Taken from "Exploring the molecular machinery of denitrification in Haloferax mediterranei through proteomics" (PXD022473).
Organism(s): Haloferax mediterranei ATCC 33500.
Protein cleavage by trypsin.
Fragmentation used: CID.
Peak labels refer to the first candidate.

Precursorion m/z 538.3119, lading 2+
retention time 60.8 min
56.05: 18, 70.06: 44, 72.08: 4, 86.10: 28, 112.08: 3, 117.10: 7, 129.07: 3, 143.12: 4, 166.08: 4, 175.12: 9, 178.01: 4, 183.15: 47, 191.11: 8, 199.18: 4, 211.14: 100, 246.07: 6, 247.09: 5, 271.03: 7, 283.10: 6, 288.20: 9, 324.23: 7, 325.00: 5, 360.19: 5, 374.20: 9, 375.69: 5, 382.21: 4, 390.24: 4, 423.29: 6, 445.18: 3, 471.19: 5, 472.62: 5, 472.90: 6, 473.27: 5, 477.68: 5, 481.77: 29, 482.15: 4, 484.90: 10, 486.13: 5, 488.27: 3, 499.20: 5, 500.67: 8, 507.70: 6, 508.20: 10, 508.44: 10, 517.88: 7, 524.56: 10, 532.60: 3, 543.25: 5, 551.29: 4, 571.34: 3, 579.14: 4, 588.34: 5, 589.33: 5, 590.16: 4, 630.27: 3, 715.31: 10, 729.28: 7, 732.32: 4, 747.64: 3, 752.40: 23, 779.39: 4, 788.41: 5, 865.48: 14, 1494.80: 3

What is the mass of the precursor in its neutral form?
Taking the proton mass 1.00728 off the m/z and then multiplying by 2 gives 1074.609 Da.

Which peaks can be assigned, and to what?
175.12: y1+, 288.20: y2+, 589.33: y5+, 752.40: y6+, 865.48: y7+, 481.77: y8++, 211.14: b2+, 324.23: b3+, 588.34: b5+, 788.41: b7+, 183.15: a2+, 70.06: imm. P, 86.10: imm. L/I

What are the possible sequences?
LPLYTAELR, 99%

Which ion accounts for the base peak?
The ion b2+ gives the peak at m/z 211.14; it corresponds to the first 2 residues (LP), charge 1+.

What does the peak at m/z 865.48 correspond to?
The signal at m/z 865.48 corresponds to y7+, namely the last 7 residues (LYTAELR), charge 1+.